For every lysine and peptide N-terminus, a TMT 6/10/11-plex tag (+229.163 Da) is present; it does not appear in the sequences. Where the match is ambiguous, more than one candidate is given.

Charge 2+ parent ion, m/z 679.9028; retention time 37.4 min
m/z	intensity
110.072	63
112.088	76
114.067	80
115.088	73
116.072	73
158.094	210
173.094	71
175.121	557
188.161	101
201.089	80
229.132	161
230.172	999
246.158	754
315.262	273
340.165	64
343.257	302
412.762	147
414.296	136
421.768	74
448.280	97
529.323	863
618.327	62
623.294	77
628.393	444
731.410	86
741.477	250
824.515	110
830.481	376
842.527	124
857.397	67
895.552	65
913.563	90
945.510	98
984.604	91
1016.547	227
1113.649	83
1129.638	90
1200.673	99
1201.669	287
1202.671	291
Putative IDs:
- LADVLTAAEAR [0.99]
PTMs: only the fixed ones
Molecular formula: C56[13C]4H104N15[15N]O19
Monoisotopic mass: 1357.7768 Da
Error: +10.5 ppm
Explained intensity: 80%
Bond coverage: 10 of 10
Neutral mass: 1357.791 Da
Marked peaks: imm. R-NH3 (112.088), y1-NH3 (158.094), internal TA (173.094), y1 (175.121), internal AE (201.089), y2-NH3 (229.132), whole tag (230.172), y2 (246.158), a1 (315.262), b1 (343.257), b2 (414.296), b3 (529.323), y6 (618.327), b4 (628.393), y7 (731.410), b5 (741.477), b6-H2O (824.515), y8 (830.481), b6 (842.527), b7-H2O (895.552), b7 (913.563), y9 (945.510), b8 (984.604), y10 (1016.547), b9 (1113.649)

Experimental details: TMT-labelled peptides; LC-MS/MS with Top10 HCD, isolation window 2, stepped collision energy 45, 60 min gradient. The peptides come from proteins digested with trypsin. Fragmentation technique: HCD.